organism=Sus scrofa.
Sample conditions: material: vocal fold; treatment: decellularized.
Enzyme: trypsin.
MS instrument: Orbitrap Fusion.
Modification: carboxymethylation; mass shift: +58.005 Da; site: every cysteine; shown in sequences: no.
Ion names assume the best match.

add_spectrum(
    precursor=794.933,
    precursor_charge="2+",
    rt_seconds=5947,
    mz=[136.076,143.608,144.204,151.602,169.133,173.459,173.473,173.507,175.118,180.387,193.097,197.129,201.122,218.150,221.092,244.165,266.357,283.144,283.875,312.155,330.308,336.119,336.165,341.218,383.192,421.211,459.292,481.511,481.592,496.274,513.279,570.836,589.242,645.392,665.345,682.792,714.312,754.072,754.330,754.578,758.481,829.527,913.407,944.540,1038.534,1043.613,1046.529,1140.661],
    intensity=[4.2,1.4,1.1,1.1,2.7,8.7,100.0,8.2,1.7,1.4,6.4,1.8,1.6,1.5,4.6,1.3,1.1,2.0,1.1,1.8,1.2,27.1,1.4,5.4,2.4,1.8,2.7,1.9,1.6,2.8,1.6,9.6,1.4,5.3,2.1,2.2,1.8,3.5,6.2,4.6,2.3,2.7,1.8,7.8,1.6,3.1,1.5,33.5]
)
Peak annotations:
* 1140.661 = y11
* 336.119 = b3
* 570.836 = y11++
* 944.540 = y9
* 193.097 = a2
* 341.218 = VQL internal
* 645.392 = y6
* 221.092 = b2
* 136.076 = Y immonium
* 1043.613 = y10
* 496.274 = PVDAI internal
* 459.292 = y4
* 383.192 = PVDA internal
* 758.481 = y7
* 312.155 = PVD internal
* 201.122 = y2-NH3
* 218.150 = y2
Best hit: GYDLPVDAISVQLAK
Assignment confidence: 99%
Lower-ranked matches: none
Mods: none
Calculated monoisotopic mass: 1587.8508 Da
Intensity explained: 41%
Backbone bonds with an ion: 9 of 14
Neutral mass: 1587.851 Da
Residues whose order the peaks leave open: G1-Y2, D7-A8, S10-V11, Q12-L13, A14-K15